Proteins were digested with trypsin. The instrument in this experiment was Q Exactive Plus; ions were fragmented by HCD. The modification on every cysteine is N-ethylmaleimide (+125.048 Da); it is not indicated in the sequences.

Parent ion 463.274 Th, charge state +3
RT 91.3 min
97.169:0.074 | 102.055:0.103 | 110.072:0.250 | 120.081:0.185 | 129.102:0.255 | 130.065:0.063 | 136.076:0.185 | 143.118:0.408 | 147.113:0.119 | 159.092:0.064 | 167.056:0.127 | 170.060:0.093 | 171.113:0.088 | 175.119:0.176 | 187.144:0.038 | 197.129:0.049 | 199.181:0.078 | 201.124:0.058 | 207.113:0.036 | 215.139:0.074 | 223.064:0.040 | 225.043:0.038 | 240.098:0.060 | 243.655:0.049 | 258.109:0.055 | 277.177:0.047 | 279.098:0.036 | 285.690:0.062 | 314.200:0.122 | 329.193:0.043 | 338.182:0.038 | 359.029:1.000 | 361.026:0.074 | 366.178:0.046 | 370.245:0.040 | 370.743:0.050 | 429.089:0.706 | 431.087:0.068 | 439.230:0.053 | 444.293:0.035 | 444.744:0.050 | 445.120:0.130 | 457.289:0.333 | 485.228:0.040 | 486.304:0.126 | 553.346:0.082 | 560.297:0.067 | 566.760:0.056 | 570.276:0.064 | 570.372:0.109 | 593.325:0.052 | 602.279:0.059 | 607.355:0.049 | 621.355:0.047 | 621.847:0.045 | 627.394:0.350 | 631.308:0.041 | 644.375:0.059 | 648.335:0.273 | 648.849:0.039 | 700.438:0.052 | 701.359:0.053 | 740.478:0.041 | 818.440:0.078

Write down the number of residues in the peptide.
Residue count: 12.

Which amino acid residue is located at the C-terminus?
Lysine, symbol K.

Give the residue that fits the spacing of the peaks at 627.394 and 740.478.
Subtraction gives 113.084, which matches the residue mass of leucine or isoleucine (L/I) (113.084).

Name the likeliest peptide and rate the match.
KQLYDLGLGRPK
Match probability: 99%

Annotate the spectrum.
129.102: y1-18
136.076: imm Y
147.113: y1
277.177: y5-17(2+)
285.690: y5(2+)
314.200: y6(2+)
370.245: b3
370.743: y7(2+)
457.289: y4
553.346: y5-17
570.372: y5
621.355: b11(2+)
621.847: y11-17(2+)
627.394: y6
631.308: b5-17
648.335: b5
740.478: y7
818.440: b7

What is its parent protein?
Vacuolar protein sorting-associated protein 18 homolog (dor, Q24314), residues 210 to 221; it is shared, with other genes numbering 1.

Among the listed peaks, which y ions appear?
y1, y4, y5, y6 and y7.

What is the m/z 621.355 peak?
The signal at m/z 621.355 corresponds to b11(2+), namely the first 11 residues (KQLYDLGLGRP), charge 2+.